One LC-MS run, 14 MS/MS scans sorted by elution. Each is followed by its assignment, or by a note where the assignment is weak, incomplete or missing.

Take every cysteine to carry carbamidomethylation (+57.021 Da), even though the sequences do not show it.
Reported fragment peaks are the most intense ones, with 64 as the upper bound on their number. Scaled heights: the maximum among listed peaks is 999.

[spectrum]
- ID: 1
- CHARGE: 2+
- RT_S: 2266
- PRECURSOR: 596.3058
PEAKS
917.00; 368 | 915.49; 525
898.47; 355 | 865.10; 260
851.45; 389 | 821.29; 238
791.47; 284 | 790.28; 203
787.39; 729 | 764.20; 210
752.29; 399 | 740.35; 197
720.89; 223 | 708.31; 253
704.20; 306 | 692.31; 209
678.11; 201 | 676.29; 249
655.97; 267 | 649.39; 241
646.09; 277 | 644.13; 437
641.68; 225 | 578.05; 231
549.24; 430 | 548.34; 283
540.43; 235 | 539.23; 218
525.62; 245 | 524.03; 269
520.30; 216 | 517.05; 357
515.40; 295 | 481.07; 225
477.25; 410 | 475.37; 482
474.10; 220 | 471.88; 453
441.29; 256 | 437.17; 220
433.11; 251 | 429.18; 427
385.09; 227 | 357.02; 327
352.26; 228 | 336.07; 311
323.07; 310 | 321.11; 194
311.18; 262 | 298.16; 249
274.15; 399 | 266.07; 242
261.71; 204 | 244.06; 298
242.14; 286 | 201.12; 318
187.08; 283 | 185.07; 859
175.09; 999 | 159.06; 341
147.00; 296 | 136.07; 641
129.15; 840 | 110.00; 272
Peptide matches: unidentified

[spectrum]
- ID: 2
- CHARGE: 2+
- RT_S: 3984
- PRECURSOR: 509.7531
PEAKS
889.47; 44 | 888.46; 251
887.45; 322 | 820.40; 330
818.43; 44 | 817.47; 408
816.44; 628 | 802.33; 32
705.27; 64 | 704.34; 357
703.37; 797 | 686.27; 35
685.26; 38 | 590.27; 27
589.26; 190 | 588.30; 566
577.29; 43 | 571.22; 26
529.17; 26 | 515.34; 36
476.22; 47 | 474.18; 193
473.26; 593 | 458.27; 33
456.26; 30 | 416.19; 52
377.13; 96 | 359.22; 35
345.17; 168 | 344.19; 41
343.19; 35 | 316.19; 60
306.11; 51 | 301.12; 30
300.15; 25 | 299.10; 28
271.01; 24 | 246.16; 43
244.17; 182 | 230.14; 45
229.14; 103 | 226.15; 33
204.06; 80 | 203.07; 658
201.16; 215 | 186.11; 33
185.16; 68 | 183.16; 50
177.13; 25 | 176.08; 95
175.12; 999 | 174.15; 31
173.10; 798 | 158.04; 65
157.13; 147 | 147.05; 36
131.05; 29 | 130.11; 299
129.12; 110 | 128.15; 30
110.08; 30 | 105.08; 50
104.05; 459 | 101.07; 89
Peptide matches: unknown

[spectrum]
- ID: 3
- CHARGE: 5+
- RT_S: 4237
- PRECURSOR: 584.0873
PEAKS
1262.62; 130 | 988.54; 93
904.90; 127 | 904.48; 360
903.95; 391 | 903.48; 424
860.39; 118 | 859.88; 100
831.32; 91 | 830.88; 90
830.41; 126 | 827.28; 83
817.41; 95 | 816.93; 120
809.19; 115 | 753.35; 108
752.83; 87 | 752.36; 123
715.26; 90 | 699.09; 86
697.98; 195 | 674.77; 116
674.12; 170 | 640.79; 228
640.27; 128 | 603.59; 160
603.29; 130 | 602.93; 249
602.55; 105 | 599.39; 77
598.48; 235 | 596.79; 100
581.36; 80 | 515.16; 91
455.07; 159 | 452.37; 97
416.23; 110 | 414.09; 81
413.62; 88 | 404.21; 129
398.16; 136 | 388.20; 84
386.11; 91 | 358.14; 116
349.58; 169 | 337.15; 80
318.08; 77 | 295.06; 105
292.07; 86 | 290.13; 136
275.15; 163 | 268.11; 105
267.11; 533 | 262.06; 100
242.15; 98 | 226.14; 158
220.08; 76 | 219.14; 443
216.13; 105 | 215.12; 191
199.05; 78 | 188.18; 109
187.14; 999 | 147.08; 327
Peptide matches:
1. YMCENQATISSKLQTCCDKPLLKK: 99%
Formula: C122H206N34O40S4
Precursor mass error: -0.4 ppm
Intensity explained: 30%
Order not fixed by the main ion series: Y1-M2, E4-I9, L13-Q14, T15-K19, P20-L21
Annotation: y1+ 147.08, y2+ 275.15, y3+ 388.20, y5+ 598.48, y10+ 1262.62, y12++ 752.36, y13++ 816.93, y14++ 860.39, y15++ 903.48, y15+++ 602.93, b2+ 295.06, b3+ 455.07, b6-NH3+ 809.19, a2+ 267.11, y5-NH3+ or y9++ 581.36, y5+ isotope 599.39

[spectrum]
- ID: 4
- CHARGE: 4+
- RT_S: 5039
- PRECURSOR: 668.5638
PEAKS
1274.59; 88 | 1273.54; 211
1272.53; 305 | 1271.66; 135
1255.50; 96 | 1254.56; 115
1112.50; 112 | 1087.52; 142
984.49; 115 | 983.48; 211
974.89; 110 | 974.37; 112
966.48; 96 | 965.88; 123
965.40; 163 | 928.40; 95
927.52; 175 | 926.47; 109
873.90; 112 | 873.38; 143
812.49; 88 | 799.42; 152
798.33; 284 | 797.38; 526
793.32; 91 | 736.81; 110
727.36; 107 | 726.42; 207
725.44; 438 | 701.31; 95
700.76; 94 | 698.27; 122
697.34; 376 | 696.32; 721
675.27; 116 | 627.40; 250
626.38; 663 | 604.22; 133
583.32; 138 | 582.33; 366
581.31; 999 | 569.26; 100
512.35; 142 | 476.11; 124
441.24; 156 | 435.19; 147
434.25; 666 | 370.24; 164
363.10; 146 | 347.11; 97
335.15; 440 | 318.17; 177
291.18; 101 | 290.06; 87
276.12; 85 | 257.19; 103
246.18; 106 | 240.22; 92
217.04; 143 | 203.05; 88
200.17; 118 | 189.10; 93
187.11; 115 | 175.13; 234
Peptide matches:
1. KQLAAGGVSDCLAKCEGETDFVCR: 99%
Formula: C109H179N33O39S3
Precursor mass error: +2.3 ppm
Intensity explained: 75%
Order not fixed by the main ion series: K1-Q2
Annotation: y1+ 175.13, y2+ 335.15, y3+ 434.25, y4+ 581.31, y4++ 291.18, y5+ 696.32, y6+ 797.38, y7+ 926.47, y8+ 983.48, y9+ 1112.50, y10+ 1272.53, y12++ 736.81, y16++ 974.37, b2+ 257.19, b3+ 370.24, b4+ 441.24, b5+ 512.35, b6+ 569.26, b7+ 626.38, b8+ 725.44, b9+ 812.49, b10+ 927.52, b11+ 1087.52, b13+ 1271.66, b17++ 873.90, y2-NH3+ 318.17, b14++ or y11++ 700.76, y3+ isotope 435.19, y4+ isotope 582.33, b7+ isotope 627.40, y5+ isotope 697.34, b8+ isotope 726.42, y6+ isotope 798.33, b10+ isotope 928.40, y8+ isotope 984.49, y10+ isotope 1273.54

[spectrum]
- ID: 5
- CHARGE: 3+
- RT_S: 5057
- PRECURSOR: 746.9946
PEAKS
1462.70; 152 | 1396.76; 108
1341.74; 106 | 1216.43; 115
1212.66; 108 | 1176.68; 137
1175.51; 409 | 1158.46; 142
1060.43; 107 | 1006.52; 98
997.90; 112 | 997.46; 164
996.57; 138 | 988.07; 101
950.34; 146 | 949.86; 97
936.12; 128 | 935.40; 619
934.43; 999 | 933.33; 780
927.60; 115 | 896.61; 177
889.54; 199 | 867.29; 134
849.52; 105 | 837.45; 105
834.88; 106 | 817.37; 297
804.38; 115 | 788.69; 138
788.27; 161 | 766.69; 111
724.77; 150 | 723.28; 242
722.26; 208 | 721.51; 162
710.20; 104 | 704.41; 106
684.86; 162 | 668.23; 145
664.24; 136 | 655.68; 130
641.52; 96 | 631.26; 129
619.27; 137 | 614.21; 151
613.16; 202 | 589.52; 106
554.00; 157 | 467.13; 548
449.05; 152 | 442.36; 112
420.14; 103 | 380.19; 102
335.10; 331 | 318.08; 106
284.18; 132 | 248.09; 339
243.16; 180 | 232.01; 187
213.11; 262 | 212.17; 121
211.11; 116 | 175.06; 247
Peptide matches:
1. SCPPSTFSSIGGQPNCNICR: 90%
Formula: C90H143N29O32S3
Precursor mass error: +0.2 ppm
Intensity explained: 31%
Order not fixed by the main ion series: S1-C2, P3-F7, S8-I10, G11-Q13, P14-N15, C16-N17
Annotation: y1+ 175.06, y2+ 335.10, y5+ 722.26, y7+ 933.33, y7++ 467.13, y10+ 1175.51, y13+ 1462.70, y18++ 996.57, b2+ 248.09, b17++ 896.61, y2-NH3+ 318.08, y10-NH3+ 1158.46, y10+ isotope 1176.68

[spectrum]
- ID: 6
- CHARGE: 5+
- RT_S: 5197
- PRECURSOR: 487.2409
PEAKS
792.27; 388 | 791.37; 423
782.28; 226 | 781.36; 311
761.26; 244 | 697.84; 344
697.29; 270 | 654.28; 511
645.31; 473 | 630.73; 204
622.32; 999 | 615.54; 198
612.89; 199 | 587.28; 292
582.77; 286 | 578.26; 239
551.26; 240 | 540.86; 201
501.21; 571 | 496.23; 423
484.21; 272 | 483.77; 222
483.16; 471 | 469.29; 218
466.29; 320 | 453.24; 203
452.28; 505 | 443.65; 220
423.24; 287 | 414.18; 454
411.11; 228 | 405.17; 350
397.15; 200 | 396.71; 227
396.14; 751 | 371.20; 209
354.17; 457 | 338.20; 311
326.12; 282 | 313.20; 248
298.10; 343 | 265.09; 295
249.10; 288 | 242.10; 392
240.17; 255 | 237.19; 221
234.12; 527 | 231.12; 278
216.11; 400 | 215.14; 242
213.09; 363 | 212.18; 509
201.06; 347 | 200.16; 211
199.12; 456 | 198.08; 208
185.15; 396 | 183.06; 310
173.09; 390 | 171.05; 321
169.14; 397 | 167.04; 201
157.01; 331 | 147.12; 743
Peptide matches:
1. TPNTSPAELKDMVEKHSDFASK: 99%
Formula: C104H166N28O37S
Precursor mass error: -0.3 ppm
Intensity explained: 31%
Order not fixed by the main ion series: T1-P2, P6-L9, M12-K15, S17-D18, F19-A20
Annotation: y1+ 147.12, y2+ 234.12, y4+ 452.28, y6+ 654.28, y7+ 791.37, y12++ 697.29, y13++ 761.26, b2+ 199.12, b3+ 313.20, b4+ 414.18, b5+ 501.21, b11++ 578.26, a2+ 171.05, b4-H2O+ or y7++ 396.14, p-H2O^5 483.77, y4+ isotope 453.24

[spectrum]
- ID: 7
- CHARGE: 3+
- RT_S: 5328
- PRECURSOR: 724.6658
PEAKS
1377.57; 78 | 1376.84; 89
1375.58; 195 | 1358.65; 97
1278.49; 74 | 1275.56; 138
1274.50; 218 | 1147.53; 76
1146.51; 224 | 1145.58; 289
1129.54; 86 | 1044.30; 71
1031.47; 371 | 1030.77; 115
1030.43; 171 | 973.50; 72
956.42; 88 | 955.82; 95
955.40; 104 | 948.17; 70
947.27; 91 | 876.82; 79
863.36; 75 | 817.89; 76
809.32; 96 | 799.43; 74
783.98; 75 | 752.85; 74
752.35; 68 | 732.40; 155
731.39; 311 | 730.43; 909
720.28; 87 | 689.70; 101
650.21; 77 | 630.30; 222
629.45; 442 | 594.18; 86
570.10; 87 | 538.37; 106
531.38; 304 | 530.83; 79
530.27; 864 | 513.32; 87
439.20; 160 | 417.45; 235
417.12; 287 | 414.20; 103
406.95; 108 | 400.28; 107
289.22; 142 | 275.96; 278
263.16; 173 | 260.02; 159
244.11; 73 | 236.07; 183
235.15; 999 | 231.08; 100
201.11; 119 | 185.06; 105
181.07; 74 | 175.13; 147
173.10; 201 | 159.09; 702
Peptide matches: not identified

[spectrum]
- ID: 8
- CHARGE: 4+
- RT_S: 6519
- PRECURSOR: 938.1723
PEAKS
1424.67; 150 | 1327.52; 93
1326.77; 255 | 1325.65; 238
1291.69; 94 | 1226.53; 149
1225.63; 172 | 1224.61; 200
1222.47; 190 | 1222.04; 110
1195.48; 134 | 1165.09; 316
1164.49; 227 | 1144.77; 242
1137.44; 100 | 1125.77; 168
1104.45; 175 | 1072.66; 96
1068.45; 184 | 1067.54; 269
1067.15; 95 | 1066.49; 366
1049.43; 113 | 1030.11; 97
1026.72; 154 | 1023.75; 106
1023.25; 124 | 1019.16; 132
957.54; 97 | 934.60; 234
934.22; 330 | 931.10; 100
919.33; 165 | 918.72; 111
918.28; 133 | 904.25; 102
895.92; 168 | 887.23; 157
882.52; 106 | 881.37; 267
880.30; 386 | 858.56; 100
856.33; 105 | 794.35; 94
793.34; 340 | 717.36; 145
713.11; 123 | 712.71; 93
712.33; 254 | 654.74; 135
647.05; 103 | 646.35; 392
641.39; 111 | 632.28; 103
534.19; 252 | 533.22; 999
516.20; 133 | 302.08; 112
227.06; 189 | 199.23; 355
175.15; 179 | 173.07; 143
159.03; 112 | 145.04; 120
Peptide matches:
1. ATFGCHETYKLDGPEEAECTKTGTWSFLPTCR: 99%
Formula: C162H241N43O54S3
Precursor mass error: +0.1 ppm
Intensity explained: 44%
Order not fixed by the main ion series: A1-T2, F3-T8, Y9-K10, L11-D12, G13-E16, A17-K21, G23-T24, P29-C31
Annotation: y1+ 175.15, y4+ 533.22, y5+ 646.35, y6+ 793.34, y7+ 880.30, y8+ 1066.49, y10+ 1224.61, y11+ 1325.65, y20++ 1164.49, b2+ 173.07, b8+ 904.25, b10+ 1195.48, b12++ 712.33, b16++ 918.28, y4-NH3+ 516.20, b3-H2O+ 302.08, a2+ 145.04, b9-H2O+ or y8-NH3+ 1049.43, imm. W 159.03, y6+ isotope 794.35, y7+ isotope 881.37, y10+ isotope 1225.63

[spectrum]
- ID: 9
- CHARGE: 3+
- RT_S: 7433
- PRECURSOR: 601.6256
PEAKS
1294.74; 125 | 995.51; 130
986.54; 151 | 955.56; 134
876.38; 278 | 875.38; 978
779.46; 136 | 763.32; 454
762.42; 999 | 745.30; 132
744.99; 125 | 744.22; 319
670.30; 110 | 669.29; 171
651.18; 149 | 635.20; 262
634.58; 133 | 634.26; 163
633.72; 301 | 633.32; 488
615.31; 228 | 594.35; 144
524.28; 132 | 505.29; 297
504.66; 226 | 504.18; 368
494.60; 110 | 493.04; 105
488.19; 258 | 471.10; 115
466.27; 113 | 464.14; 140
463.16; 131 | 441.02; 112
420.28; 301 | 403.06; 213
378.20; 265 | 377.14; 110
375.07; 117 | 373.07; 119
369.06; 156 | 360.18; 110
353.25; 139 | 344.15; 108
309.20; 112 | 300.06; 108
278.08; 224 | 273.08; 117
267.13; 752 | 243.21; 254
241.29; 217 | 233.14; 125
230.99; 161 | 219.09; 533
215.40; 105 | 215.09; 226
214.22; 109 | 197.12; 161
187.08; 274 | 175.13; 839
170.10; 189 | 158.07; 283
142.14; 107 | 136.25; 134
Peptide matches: unidentified

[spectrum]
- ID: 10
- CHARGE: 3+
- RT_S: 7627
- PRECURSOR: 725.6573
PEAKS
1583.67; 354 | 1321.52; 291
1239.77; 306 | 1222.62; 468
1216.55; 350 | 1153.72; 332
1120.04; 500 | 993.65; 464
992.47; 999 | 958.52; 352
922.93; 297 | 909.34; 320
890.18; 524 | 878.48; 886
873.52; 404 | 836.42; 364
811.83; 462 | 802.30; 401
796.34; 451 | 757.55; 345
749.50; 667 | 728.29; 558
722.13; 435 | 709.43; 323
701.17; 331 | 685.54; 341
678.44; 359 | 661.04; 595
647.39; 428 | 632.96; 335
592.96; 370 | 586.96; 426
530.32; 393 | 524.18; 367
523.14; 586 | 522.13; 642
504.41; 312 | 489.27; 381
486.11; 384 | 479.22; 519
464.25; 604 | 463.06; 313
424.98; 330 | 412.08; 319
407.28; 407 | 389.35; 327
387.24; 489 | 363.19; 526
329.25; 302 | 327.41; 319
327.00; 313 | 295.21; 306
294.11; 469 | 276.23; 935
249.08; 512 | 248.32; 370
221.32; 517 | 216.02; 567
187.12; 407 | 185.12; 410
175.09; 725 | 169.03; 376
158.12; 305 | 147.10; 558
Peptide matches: no reliable match

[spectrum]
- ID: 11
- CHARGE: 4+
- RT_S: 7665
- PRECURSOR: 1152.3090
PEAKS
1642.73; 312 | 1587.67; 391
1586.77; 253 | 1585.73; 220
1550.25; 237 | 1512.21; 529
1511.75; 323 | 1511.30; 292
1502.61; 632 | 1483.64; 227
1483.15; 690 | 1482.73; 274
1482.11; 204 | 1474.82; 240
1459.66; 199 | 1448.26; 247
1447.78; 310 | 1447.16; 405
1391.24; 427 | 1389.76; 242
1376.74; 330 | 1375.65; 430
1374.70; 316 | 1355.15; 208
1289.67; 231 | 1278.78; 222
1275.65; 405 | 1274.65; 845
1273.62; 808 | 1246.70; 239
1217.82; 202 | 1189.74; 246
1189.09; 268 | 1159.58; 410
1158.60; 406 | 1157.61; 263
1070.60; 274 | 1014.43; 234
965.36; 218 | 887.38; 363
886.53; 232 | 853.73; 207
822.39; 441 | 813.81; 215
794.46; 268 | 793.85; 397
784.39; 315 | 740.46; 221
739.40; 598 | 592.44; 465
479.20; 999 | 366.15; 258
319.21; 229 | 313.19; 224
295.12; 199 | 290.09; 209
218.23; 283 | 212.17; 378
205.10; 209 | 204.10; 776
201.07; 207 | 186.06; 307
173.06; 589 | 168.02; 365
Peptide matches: unidentified

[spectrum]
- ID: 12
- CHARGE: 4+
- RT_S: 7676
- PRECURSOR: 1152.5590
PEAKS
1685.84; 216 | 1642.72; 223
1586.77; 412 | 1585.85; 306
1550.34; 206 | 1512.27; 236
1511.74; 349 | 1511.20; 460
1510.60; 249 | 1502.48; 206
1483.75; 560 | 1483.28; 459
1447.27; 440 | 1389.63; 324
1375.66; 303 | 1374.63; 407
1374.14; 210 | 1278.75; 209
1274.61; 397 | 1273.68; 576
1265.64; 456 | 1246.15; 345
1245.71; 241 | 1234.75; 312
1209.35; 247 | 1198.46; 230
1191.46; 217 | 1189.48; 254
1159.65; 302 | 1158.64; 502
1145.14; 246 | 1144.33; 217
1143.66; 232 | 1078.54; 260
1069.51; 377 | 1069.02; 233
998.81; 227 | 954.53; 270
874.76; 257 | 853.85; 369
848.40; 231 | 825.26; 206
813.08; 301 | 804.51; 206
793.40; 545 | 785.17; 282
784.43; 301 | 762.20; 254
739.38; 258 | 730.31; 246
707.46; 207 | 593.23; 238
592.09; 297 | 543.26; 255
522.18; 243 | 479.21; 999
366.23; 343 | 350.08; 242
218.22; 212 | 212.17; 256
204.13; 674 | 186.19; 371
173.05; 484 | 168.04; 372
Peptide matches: none found

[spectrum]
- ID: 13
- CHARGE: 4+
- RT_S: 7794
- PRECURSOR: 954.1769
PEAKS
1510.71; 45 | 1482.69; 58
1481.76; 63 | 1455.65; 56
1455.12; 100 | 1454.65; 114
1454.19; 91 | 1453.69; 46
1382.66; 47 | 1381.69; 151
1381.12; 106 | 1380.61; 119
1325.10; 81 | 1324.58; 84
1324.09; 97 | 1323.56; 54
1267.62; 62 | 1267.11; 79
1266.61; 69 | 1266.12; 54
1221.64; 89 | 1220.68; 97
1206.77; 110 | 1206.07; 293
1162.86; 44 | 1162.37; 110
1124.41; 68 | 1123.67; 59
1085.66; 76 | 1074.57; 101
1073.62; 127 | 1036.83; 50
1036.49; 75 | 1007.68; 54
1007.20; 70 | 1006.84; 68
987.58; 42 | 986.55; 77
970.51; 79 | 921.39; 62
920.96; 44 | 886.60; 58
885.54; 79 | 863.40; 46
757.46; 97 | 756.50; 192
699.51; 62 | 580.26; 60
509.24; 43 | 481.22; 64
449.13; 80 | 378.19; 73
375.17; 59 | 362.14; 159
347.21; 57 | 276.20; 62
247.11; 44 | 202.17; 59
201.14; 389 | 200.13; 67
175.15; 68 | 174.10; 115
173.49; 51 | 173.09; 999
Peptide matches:
1. TVMDDFAQFLDTCCKAADKDTCFSTEGPNLVTR: 99%
Formula: C160H249N43O57S4
Precursor mass error: -0.1 ppm
Intensity explained: 47%
Order not fixed by the main ion series: T1-V2, M3-Q8, F9-L10, T12-D20, P28-L30, T32-R33
Annotation: y2+ 276.20, y3+ 375.17, y6+ 699.51, y7+ 756.50, y8+ 885.54, y9+ 986.55, y10+ 1073.62, y11+ 1220.68, y12+ 1380.61, y13+ 1481.76, y22++ 1266.12, y23++ 1323.56, y25++ 1453.69, b2+ 201.14, y21-H2O++ 1206.77, a2+ 173.09, y7+ isotope 757.46, y9+ isotope 987.58, y10+ isotope 1074.57, y11+ isotope 1221.64, y13+ isotope 1482.69

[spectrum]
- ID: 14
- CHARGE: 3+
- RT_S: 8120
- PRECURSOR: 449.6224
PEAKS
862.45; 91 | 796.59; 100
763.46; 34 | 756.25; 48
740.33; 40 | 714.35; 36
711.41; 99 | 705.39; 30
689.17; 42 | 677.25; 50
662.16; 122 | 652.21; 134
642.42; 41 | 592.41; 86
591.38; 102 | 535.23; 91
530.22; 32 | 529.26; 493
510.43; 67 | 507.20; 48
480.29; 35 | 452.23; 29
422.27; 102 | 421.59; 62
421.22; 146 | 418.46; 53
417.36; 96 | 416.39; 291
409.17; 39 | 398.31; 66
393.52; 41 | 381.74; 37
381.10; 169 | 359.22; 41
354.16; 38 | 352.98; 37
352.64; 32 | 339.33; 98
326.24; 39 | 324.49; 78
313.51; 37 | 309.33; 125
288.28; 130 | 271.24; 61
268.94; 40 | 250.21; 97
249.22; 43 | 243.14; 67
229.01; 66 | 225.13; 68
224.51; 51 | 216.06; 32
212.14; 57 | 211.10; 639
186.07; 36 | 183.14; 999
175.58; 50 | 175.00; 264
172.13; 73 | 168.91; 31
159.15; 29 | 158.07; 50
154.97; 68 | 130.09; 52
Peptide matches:
1. PLPILGNLLQLR: 90%
Formula: C63H111N17O15
Precursor mass error: +0.6 ppm
Intensity explained: 50%
Order not fixed by the main ion series: P1-L2, P3-I4, L5-G6
Annotation: y1+ 175.00, y2+ 288.28, y3+ 416.39, y4+ 529.26, y5+ 642.42, b2+ 211.10, b4+ 421.22, b6+ 591.38, b7+ 705.39, a2+ 183.14, y3+ isotope 417.36, y4+ isotope 530.22

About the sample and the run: The sample comes from Mus musculus. The peptides result from digestion with trypsin. Fragments were measured at unit resolution, so match them within 0.5 m/z.